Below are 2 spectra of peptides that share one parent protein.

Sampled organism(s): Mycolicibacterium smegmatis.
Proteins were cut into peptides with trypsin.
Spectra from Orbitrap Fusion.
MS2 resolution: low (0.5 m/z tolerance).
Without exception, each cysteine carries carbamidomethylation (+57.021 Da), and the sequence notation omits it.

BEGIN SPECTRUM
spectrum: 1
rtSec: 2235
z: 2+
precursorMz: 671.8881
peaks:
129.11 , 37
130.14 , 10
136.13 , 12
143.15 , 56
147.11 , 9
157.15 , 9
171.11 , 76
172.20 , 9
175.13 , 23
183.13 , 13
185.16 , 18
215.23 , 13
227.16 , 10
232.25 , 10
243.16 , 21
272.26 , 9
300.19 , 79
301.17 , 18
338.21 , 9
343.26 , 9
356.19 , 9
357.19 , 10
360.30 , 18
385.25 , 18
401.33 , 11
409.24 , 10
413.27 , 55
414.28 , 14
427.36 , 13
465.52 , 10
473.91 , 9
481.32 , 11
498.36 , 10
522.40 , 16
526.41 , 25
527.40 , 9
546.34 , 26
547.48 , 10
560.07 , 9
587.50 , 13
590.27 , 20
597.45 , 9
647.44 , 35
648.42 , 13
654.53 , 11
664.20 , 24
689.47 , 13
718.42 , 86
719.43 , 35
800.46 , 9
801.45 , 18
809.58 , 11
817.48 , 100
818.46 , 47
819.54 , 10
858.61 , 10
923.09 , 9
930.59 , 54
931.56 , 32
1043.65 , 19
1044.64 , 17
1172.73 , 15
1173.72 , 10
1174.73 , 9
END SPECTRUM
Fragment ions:
  817.48 y8
  718.42 y7
  300.19 b3
  171.11 b2
  143.15 a2
  413.27 b4
  930.59 y9
  818.46 y8 isotope
  129.11 y1-18
  647.44 y6
  719.43 y7 isotope
  931.56 y9 isotope
  546.34 y5
  526.41 b5
  1043.65 y10
  385.25 a4
  360.30 y3
  522.40 y10^2+
  1172.73 y11
  414.28 b4 isotope
  648.42 y6 isotope
  547.48 y5 isotope
  1173.72 y11 isotope
  498.36 a5
  409.24 y8^2+
  343.26 y3-17
  272.26 a3
  147.11 y1
  527.40 b5 isotope
  597.45 a6
  800.46 y8-17
Hits:
  AVELLVATGEGRK	almost certain, 99%

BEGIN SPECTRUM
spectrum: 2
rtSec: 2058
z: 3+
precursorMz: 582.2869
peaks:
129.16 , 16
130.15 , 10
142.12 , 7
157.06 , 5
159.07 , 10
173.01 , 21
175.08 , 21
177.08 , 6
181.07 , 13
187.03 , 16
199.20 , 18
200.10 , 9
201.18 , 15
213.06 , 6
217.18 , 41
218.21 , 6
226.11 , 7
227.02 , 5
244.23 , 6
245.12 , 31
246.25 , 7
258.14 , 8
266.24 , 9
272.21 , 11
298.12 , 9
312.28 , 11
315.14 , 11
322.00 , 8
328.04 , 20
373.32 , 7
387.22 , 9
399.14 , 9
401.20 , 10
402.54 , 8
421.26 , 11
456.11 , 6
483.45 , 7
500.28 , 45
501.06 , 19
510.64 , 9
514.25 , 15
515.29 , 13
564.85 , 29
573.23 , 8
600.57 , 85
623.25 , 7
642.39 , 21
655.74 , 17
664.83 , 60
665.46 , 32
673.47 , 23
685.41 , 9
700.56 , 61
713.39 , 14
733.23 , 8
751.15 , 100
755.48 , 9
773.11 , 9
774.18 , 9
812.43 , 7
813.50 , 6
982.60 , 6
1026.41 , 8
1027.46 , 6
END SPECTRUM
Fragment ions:
  751.15 y15^2+
  600.57 y12^2+
  700.56 y14^2+
  664.83 y13^2+
  500.28 y10^2+
  217.18 a2
  245.12 b2
  564.85 y11^2+
  673.47 y7
  175.08 y1
  315.14 y9^3+
  399.14 b4-18
  402.54 b8^2+
  812.43 y8-17
  982.60 y10-17
  157.06 y1-18
Hits:
  DETAEAEGLRPAVGSSR	almost certain, 99%

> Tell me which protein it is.
tRNA-2-methylthio-N(6)-dimethylallyladenosine synthase (miaB, A0QVX5).

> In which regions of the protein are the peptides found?
DETAEAEGLRPAVGSSR (5-21), AVELLVATGEGRK (407-419).

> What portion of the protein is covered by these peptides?
6% (30 of 512 residues).